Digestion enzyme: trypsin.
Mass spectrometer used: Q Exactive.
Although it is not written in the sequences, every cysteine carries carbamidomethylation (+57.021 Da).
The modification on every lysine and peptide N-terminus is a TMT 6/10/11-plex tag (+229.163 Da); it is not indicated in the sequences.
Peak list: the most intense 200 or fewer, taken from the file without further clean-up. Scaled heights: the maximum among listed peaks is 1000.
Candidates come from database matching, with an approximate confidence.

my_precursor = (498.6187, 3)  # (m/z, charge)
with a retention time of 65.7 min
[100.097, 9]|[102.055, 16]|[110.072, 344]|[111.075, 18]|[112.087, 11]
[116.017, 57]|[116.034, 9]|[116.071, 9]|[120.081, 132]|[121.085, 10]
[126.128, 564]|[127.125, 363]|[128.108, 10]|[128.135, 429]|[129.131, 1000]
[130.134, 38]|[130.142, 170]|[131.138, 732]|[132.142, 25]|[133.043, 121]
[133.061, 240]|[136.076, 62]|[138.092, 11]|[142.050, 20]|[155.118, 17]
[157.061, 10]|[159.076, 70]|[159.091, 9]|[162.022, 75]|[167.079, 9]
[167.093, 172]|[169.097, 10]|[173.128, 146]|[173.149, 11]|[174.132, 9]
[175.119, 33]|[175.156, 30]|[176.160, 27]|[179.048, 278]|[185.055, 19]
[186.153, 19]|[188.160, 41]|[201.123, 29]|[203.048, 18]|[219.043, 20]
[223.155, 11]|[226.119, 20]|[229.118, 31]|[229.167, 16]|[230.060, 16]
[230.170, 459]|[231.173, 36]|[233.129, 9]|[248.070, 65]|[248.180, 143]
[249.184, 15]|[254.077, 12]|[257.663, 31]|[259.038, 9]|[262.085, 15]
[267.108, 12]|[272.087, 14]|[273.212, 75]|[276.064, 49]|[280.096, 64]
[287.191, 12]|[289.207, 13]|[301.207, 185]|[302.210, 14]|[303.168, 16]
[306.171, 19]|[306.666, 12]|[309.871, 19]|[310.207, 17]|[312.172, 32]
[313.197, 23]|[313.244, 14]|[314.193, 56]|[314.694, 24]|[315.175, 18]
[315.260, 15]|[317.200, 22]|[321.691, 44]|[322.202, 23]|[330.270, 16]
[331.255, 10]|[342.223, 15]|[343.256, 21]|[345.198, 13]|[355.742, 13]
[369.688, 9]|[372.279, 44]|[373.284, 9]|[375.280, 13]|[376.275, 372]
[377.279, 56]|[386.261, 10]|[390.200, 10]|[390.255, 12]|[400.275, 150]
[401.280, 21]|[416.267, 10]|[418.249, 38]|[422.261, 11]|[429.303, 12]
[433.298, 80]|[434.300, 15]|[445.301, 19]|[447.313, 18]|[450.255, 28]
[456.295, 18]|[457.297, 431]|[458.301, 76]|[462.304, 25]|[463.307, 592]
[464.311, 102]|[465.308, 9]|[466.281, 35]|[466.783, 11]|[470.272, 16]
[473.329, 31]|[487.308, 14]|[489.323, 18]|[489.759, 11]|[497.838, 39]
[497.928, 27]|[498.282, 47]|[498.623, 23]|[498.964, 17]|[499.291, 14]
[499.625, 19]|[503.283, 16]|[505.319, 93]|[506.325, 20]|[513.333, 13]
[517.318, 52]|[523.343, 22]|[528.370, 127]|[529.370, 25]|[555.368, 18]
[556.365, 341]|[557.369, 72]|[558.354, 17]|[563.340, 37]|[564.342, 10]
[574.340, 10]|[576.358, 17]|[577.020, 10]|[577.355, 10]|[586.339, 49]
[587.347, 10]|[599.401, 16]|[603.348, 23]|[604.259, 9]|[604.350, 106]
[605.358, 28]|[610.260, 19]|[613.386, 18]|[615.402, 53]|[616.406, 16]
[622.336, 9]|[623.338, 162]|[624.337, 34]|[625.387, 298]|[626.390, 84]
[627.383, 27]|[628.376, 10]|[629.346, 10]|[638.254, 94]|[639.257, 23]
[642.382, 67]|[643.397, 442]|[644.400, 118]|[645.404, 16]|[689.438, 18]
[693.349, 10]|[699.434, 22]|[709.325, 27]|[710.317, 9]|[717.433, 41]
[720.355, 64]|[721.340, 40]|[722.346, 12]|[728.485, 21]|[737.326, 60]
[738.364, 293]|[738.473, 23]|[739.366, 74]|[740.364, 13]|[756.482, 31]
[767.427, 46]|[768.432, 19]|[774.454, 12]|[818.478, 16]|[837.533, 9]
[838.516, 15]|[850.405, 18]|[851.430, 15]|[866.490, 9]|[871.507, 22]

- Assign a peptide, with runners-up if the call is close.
  AVGVSIDCSK - secure, 99%

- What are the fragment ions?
  reporter	129.131
reporter	131.138
y2	463.307
reporter	126.128
whole tag	230.170
b5	643.397
b3	457.297
reporter	128.135
y1	376.275
reporter	127.125
b4	556.365
b5-H2O	625.387
y4	738.364
b1	301.207
reporter	130.142
y3	623.338
b2	400.275
int. SI-CO	173.128
a4	528.370
C(cam) immonium	133.043
b5 isotope	644.400
y2 isotope	464.311
b5-H2O isotope	626.390
b3 isotope	458.301
a1	273.212
y4 isotope	739.366
b4 isotope	557.369
int. CS	248.070
y4-H2O	720.355
y1 isotope	377.279
a5	615.402
int. DC	276.064
a2	372.279
y4-NH3	721.340
reporter	130.134
whole tag isotope	231.173
y3 isotope	624.337
y3^2	312.172
int. ID	229.118
b6	756.482
int. SI	201.123
reporter isotope	132.142
a4 isotope	529.370
b6-H2O	738.473
b7	871.507
a6	728.485
b2 isotope	401.280
y2-H2O	445.301
b5 2nd isotope	645.404
y3-H2O^2	303.168
a5 isotope	616.406
int. CS-H2O	230.060
b1 isotope	302.210
y4 2nd isotope	740.364
y4-NH3 isotope	722.346
a3	429.303
y2-H2O^2	223.155
a2 isotope	373.284
int. SI-CO isotope	174.132
y4^2	369.688